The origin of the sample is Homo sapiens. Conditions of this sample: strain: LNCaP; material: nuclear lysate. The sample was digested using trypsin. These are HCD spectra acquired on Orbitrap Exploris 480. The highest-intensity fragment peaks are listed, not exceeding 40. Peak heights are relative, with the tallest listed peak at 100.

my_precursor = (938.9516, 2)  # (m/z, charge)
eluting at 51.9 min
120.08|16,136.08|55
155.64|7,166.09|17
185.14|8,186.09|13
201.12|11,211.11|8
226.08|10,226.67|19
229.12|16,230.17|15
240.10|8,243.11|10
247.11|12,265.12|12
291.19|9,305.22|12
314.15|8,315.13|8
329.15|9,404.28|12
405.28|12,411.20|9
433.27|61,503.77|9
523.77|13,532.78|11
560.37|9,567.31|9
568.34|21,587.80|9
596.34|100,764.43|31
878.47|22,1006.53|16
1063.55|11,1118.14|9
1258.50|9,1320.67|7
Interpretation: [TMTpro]-QYPANQGQEVEYF - very high, 99%
PTMs: a TMTpro tag on the N-terminus
Monoisotopic mass: 1875.8964 Da
Error: -4.1 ppm
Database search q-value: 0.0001
Fragment annotation: 166.09 [y1 +F], 329.15 [y2 +Y], 433.27 [b1 +[TMTpro]-Q], 596.34 [b2 +Y], 764.43 [b4 +PA], 878.47 [b5 +N], 1006.53 [b6 +Q], 1063.55 [b7 +G], 405.28 [a1], 568.34 [a2], 186.09 [int(AN)], 201.12 [int(EV-CO)], 211.11 [int(EV-H2O)], 229.12 [int(EV)], 243.11 [int(NQ)], 314.15 [int(ANQ)], 315.13 [int(GQE)], 411.20 [int(PANQ)], 120.08 [imm(F)], 136.08 [imm(Y)], 305.22 [whole tag]